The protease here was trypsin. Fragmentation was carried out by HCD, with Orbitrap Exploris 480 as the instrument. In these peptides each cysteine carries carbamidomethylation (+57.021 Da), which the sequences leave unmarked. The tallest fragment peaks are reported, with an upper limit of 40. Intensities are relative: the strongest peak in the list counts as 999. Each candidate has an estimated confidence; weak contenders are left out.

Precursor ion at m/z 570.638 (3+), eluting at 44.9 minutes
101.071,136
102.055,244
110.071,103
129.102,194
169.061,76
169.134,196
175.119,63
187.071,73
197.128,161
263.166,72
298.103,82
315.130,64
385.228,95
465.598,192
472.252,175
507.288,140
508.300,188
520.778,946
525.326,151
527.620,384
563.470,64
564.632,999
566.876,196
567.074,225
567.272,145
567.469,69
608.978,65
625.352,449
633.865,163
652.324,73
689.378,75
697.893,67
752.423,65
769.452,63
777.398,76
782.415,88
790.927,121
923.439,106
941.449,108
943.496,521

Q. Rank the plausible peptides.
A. EGEQPRPFPFPRPR
Probability correct: 0.99

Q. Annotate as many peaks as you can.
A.
imm. Q 101.071
a1 102.055
b2-18 169.061
y1 175.119
b2 187.071
y4(2+) 263.166
b3-18 298.103
int GEQ 315.130
y6(2+) 385.228
y11(3+) 465.598
y8(2+) 507.288
y4-17 508.300
y4 525.326
y13(3+) 527.620
parent-18(3+) 564.632
y10-17(2+) 625.352
y10(2+) 633.865
y11-17(2+) 689.378
y11(2+) 697.893
y6-17 752.423
y6 769.452
y13-17(2+) 782.415
y13(2+) 790.927
b8-18 923.439
b8 941.449